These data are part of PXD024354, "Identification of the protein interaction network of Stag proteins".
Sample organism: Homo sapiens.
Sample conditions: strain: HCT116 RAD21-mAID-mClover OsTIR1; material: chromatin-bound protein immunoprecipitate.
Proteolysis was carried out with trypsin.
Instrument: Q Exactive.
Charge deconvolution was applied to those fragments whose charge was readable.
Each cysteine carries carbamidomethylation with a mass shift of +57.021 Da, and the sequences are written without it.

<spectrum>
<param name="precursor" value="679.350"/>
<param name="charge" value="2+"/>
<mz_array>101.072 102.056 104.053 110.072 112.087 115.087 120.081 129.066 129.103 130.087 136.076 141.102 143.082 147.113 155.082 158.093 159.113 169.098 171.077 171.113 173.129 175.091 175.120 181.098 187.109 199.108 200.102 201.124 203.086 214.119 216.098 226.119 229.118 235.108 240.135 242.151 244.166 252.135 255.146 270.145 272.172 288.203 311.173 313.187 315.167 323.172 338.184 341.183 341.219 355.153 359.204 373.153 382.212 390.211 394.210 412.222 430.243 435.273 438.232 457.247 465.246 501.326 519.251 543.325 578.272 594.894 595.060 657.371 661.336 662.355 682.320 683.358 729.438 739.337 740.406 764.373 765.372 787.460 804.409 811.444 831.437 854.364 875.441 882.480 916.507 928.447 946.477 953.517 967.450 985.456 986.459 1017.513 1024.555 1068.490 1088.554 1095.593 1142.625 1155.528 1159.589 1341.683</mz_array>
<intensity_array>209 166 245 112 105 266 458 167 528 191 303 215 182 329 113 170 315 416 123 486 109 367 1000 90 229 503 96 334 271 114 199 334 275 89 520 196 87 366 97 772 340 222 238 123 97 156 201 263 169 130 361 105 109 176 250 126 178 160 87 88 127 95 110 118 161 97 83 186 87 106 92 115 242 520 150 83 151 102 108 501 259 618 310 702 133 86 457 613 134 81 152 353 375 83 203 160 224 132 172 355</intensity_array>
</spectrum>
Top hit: TPAAAAAM(ox)NLASPR, 0.99
Monoisotopic mass: 1356.6820 Da
Matched intensity: 49%
Bonds covered: 12 of 13
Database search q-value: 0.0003
Protein: Serine/arginine repetitive matrix protein 2 (SRRM2, Q9UQ35)
Location: 2261-2274
Precursor neutral mass: 1356.685 Da
Peak annotations: 175.120 [y1 +R], 272.172 [y2 +P], 359.204 [y3 +S], 430.243 [y4 +A], 543.325 [y5 +L], 657.371 [y6 +N], 804.409 [y7 +M(ox)], 875.441 [y8 +A], 946.477 [y9 +A], 1017.513 [y10 +A], 1088.554 [y11 +A], 1159.589 [y12 +A], 199.108 [b2 +TP], 270.145 [b3 +A], 341.183 [b4 +A], 412.222 [b5 +A], 928.447 [b10], 158.093 [y1-17], 255.146 [y2-17], 740.406 [y7-64], 811.444 [y8-64], 882.480 [y9-64], 953.517 [y10-64], 1024.555 [y11-64], 1095.593 [y12-64], 181.098 [b2-18], 252.135 [b3-18], 323.172 [b4-18], 394.210 [b5-18], 465.246 [b6-18], 171.113 [a2], 242.151 [a3], 313.187 [a4], 214.119 [int(AAA)], 240.135 [int(PAA)], 311.173 [int(PAAA)], 382.212 [int(PAAAA)], 104.053 [immonium M], 112.087 [immonium R-17]